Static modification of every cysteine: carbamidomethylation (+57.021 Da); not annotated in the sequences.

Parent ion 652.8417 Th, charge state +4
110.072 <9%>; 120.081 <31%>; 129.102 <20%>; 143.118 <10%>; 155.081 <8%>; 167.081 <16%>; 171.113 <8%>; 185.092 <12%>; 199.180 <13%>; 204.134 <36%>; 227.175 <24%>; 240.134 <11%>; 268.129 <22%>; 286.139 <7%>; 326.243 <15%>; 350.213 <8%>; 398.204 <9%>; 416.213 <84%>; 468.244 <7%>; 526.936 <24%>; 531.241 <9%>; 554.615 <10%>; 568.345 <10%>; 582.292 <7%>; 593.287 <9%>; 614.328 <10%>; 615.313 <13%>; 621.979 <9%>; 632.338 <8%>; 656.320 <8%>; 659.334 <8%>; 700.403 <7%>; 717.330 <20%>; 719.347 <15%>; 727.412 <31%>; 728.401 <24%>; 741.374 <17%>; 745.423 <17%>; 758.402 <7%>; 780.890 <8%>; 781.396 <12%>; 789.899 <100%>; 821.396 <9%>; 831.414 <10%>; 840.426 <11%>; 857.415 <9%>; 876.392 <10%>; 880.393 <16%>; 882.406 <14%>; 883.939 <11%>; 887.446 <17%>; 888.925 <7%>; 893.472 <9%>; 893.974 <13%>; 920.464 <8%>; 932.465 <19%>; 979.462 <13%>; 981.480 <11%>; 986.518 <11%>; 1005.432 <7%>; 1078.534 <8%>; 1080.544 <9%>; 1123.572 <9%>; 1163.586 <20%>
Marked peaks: y2 +GK at 204.13, y4 +PD at 416.21, y5 +D at 531.24, y6 +K at 659.33, y7 +V at 758.40, y8 +E at 887.45, y9 +V at 986.52, y10 +H at 1123.57, y12^2 +GM at 656.32, y14^2 +GL at 741.37, y15^2 +P at 789.90, y15^3 at 526.94, y16^2 +T at 840.43, y17^2 +S at 883.94, y18^2 +P at 932.47, y18^3 at 621.98, b5 at 632.34, b6 +L at 745.42, y1-H2O at 129.10, y4-H2O at 398.20, y15-H2O^2 at 780.89, y16-H2O^2 at 831.41, b2-NH3 at 240.13, b2-H2O^2 at 120.08, b3-NH3^2 at 185.09, b4-NH3 at 468.24, b5-H2O at 614.33, b5-NH3 at 615.31, b6-H2O at 727.41, b6-NH3 at 728.40, int(GL-CO) at 143.12, int(PG) at 155.08, int(GL) at 171.11, int(PST-H2O) at 268.13, int(PST) at 286.14, int(PGLGMH) at 593.29, imm. H at 110.07, y15-H2O^2 isotope at 781.40
Peptide call: QKEVFLPSTPGLGMHVEVKDPDGK
Certainty: very strong, 99%
Mass error: +0.4 ppm; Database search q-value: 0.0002; Protein match: Transmembrane emp24 domain-containing protein 4 (TMED4, Q7Z7H5); Protein's organism: Homo sapiens; Residues the ladder does not order: Q1-F5, G11-L12, G13-M14, P21-D22, G23-K24

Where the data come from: Sample: Homo sapiens. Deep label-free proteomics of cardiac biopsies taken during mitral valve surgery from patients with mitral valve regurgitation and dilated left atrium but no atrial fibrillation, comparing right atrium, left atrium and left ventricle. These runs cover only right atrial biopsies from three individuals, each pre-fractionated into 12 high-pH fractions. Sample conditions: material: right atrium biopsy; clinical group: mitral valve regurgitation; fraction: 8. Digestion enzyme: trypsin. The instrument in this experiment was Q Exactive; ions were fragmented by HCD.